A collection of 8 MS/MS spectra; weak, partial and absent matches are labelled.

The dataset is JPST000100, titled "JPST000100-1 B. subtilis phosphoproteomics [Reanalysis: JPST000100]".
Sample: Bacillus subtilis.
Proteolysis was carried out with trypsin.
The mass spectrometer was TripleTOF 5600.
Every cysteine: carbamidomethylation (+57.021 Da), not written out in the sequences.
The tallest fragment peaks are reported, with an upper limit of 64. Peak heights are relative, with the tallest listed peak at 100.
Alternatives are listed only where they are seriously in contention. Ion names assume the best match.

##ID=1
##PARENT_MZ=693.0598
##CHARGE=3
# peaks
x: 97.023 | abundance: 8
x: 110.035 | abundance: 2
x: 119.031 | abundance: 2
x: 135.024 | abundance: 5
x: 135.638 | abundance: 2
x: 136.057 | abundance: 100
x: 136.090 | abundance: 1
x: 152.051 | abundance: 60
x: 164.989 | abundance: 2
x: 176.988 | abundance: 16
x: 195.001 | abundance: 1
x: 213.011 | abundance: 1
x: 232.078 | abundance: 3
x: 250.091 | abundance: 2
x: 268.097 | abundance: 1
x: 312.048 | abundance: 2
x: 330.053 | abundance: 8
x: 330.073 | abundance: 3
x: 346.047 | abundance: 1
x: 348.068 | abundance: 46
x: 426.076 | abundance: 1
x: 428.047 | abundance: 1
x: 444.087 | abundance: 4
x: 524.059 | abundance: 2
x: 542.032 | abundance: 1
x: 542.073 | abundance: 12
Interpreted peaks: none made
Peptide call: none found

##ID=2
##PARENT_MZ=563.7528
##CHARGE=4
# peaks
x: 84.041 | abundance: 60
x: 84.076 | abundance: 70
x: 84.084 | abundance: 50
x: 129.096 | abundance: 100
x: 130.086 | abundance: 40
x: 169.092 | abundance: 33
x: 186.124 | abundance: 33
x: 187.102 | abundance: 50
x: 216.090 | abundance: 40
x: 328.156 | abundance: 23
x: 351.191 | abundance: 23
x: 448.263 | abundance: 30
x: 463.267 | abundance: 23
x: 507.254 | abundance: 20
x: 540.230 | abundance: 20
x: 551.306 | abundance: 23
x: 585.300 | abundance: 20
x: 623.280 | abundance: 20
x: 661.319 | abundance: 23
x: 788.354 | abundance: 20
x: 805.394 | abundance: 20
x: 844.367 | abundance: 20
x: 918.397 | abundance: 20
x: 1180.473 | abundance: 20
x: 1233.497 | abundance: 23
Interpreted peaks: none made
Peptide call: no peptide assigned

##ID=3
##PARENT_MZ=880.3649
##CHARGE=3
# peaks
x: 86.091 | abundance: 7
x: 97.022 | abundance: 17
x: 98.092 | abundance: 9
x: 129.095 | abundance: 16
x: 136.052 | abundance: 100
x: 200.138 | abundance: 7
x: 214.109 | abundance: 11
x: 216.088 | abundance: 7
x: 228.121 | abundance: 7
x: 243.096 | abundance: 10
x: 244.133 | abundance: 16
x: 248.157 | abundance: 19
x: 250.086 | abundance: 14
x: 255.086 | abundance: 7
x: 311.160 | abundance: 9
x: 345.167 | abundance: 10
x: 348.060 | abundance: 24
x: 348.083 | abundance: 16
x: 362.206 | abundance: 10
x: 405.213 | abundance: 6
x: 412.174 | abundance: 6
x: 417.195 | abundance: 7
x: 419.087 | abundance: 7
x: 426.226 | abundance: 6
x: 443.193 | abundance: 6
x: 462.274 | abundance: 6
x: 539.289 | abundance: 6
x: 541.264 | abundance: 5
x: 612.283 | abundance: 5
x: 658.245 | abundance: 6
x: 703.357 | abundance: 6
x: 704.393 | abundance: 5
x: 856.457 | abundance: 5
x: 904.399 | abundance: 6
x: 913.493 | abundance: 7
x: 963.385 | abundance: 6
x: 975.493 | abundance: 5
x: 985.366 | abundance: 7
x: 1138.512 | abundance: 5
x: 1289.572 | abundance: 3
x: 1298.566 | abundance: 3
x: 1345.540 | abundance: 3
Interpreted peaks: none made
Peptide call: unknown

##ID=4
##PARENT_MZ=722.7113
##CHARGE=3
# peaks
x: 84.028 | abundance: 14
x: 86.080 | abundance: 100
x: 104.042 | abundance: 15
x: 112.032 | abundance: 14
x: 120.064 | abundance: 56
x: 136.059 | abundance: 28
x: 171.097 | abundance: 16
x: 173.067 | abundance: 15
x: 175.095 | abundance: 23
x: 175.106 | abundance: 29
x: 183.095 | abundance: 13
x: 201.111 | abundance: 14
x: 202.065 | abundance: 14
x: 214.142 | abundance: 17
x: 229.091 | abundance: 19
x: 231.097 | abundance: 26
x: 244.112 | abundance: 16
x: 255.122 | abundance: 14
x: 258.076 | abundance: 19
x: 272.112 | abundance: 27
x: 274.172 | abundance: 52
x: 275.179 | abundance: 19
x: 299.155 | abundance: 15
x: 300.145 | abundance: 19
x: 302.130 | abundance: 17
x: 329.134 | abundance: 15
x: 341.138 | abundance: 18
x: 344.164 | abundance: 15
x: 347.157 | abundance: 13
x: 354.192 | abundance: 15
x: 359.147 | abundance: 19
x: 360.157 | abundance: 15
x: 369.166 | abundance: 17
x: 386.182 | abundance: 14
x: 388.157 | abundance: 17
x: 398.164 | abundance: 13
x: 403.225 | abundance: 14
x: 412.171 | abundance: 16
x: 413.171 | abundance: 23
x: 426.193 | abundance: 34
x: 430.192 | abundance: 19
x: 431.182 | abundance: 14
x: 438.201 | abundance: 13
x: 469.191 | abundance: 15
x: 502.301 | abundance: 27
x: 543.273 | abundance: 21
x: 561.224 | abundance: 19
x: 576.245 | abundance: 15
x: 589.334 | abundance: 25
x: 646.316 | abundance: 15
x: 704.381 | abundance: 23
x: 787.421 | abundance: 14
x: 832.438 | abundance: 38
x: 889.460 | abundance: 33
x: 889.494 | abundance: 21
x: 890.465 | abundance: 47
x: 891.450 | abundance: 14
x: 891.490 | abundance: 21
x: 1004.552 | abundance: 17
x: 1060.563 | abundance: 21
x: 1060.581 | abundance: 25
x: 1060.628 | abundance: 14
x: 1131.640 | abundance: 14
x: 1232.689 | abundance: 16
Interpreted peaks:
  502.301 y4
  589.334 y5 +S
  891.450 y8 +MNG
  889.460 b15 2+
Peptide call: HSLYAQRYQKMNGSLAWI [45%]; else MSGVDAIIFTAGIGENSVEVR via the M+1 peak [15%]
More than one peptide fits the precursor and some of the fragments.

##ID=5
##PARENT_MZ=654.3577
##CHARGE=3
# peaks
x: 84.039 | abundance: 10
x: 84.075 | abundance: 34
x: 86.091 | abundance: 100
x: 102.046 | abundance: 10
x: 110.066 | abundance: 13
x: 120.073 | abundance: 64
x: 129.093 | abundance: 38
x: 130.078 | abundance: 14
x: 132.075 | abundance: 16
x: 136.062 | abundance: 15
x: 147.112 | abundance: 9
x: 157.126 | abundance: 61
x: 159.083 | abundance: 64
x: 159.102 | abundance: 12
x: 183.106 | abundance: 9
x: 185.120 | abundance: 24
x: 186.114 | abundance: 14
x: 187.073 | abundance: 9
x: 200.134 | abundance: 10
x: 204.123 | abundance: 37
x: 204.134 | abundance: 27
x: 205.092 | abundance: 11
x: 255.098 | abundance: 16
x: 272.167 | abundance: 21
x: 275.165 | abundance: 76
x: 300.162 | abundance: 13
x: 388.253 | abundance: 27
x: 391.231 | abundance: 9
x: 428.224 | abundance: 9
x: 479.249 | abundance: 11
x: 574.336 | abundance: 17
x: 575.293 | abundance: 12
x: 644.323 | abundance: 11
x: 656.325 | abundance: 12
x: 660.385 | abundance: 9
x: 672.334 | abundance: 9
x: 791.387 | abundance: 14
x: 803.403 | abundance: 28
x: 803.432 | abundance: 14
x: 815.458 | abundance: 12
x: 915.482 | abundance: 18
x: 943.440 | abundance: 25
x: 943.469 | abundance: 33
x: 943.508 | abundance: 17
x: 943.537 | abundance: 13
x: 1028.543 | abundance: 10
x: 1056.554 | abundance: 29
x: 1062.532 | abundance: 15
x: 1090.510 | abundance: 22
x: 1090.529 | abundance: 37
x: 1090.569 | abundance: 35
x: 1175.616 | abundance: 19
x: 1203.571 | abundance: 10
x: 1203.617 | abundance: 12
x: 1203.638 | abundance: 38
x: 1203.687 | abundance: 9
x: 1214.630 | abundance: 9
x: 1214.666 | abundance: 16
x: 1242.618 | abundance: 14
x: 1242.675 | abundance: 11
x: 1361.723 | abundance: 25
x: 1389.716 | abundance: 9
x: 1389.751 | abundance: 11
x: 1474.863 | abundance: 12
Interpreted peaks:
  147.112 y1 +K
  204.134 y2 +G
  388.253 y4 +IA
  574.336 y5 +W
  479.249 y9-NH3 2+
Peptide call: ALFGVDRLDTGEIWIAGK [60%]

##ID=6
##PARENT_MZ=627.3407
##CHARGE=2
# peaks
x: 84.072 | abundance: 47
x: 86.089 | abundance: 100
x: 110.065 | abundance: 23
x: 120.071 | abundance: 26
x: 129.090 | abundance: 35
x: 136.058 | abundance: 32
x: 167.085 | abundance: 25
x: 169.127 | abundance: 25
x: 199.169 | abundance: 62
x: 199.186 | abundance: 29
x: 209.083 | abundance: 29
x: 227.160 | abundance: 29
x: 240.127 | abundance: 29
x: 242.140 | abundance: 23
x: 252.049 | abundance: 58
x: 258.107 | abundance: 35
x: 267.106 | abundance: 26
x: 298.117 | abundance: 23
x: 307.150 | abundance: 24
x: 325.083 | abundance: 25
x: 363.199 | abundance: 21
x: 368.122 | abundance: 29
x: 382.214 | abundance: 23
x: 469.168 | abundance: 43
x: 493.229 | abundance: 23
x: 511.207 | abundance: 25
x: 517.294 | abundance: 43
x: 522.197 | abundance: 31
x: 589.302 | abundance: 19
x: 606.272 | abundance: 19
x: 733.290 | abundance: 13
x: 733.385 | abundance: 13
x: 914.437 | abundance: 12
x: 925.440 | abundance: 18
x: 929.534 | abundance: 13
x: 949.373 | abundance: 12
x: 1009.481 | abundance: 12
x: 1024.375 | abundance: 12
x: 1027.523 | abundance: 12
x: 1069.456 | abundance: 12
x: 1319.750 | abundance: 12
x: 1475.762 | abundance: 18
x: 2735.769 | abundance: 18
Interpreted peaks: none made
Peptide call: unassigned

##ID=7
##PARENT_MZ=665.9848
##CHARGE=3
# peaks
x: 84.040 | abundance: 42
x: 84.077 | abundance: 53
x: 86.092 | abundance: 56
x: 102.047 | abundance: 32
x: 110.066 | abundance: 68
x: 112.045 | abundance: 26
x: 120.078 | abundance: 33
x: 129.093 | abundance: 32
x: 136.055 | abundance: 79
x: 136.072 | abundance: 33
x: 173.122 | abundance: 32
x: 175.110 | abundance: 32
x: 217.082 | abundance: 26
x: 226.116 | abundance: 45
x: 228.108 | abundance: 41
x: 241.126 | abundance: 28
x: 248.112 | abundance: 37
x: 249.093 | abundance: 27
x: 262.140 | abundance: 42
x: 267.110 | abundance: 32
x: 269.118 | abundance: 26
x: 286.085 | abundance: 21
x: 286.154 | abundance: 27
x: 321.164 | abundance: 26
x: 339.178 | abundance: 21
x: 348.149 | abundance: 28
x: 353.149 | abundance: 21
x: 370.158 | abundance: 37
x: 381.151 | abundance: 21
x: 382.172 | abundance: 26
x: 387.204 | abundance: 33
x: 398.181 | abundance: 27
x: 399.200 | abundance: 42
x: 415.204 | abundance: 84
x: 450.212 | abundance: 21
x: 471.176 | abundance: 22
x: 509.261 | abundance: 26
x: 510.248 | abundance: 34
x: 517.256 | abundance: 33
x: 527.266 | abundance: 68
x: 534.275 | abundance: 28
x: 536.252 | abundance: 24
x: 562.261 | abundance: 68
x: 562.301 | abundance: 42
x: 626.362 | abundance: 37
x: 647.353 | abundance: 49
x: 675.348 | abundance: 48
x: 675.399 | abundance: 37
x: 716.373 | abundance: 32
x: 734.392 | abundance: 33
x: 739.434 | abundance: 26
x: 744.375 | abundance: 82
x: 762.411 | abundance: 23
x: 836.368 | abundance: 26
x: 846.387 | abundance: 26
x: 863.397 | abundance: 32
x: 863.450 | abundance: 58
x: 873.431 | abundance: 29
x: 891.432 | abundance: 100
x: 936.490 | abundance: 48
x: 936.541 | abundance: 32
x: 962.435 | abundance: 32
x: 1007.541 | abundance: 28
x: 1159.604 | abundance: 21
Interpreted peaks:
  527.266 y4
  739.434 y6 +LV
  286.154 b2 +RE
  415.204 b3 +E
  562.261 b4 +F
  675.348 b5 +L
  891.432 b7 +SE
  509.261 y4-H2O
  510.248 y4-NH3
  936.490 y8-H3PO4
  1007.541 y9-H3PO4
  744.375 b6-H2O
  873.431 b7-H2O
  387.204 a3
  647.353 a5
  120.078 immonium F
Peptide call: REEFLSEAQS[+79.9663]LVQHSR [90%]
Theoretical neutral mass: 1994.9211 Da
Matched intensity: 33%

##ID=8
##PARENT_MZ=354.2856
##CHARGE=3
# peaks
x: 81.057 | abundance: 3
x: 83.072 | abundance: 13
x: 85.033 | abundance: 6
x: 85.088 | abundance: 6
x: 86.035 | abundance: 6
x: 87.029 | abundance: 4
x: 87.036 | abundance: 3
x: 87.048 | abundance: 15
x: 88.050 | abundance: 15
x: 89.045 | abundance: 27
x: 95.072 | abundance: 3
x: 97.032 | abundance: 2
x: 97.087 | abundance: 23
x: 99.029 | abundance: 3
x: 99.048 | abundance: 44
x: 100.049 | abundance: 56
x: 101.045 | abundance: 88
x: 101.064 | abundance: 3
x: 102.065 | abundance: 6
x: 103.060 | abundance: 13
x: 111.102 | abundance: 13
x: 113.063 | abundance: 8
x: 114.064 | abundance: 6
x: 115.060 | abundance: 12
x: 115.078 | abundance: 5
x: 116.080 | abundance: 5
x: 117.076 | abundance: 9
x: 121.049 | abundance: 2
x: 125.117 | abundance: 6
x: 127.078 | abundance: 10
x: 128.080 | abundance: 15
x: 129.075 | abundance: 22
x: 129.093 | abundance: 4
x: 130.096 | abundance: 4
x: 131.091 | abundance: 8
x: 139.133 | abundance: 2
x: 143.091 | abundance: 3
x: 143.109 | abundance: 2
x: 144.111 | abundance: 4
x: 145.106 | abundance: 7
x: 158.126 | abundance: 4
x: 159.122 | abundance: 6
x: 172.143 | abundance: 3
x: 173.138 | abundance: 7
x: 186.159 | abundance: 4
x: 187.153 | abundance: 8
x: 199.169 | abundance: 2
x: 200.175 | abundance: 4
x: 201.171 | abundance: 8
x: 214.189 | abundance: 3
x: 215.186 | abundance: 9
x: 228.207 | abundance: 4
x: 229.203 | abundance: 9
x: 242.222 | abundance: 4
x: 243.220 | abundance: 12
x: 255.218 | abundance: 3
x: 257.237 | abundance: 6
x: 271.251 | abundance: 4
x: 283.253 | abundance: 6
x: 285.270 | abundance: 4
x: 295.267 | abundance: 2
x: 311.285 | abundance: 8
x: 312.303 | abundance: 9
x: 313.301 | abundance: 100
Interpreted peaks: none made
Peptide call: no confident match